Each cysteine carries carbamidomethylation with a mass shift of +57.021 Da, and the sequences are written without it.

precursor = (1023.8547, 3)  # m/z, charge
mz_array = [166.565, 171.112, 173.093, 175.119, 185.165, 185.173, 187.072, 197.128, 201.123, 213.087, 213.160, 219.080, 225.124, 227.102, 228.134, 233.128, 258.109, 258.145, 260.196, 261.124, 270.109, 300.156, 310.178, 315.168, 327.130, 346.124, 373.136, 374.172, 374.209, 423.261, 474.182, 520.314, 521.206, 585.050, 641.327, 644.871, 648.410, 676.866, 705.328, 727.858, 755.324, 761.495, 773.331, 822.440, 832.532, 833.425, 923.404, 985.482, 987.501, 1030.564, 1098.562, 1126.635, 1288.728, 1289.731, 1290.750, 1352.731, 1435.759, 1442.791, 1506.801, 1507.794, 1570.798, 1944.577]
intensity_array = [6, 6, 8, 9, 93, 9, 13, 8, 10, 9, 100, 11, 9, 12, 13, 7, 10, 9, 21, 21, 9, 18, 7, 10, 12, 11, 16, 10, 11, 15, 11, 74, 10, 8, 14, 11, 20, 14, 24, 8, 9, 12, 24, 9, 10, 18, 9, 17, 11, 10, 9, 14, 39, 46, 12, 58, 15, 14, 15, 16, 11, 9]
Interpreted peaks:
171.112 → internal-LG
185.165 → a(2)
187.072 → internal-GE
201.123 → internal-SI
213.160 → b(2)
219.080 → internal-AM[Oxidation]
227.102 → internal-PE
228.134 → internal-IN
233.128 → internal-PY-28
258.109 → internal-EQ
260.196 → y(2)
261.124 → internal-PY
300.156 → internal-LGE
315.168 → internal-INS
346.124 → internal-ETD
373.136 → internal-DEQ
374.172 → internal-PEF
374.209 → internal-PYI
423.261 → y(3)
474.182 → internal-TDEQ
520.314 → y(4)
521.206 → internal-M[Oxidation]PEF
644.871 → y(11)-64^2
648.410 → y(5)
676.866 → y(11)^2
705.328 → internal-PEFM[Oxidation]AL
761.495 → y(6)
832.532 → y(7)
985.482 → b(9)
1098.562 → b(10)
1126.635 → y(9)
1288.728 → y(11)-64
1289.731 → y(11)-64 M+1
1352.731 → y(11)
1435.759 → y(12)-64
1506.801 → y(13)-64
1507.794 → y(13)-64 M+1
1570.798 → b(15)
Match: LVLGETDEQINSSIAM[Oxidation]PEFM[Oxidation]ALKPYIK
Conf.: 90%
Chemical formula: C137H221N31O44S2 | Calculated monoisotopic mass: 3068.5450 Da | Precursor error: -0.9 ppm | Explained intensity: 77% | Cleavages seen: 12 of 26 | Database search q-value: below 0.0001 | From protein: PKD domain containing protein (Fjoh_0603, A5FMD3)

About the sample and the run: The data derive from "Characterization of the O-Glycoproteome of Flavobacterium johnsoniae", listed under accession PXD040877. Organism of origin: Flavobacterium johnsoniae UW101. Sample conditions: strain: UW101; extract: SDS-PAGE gel bands, trypsin digest. Peptides were produced with trypsin as the protease. The instrument was Orbitrap Fusion Lumos.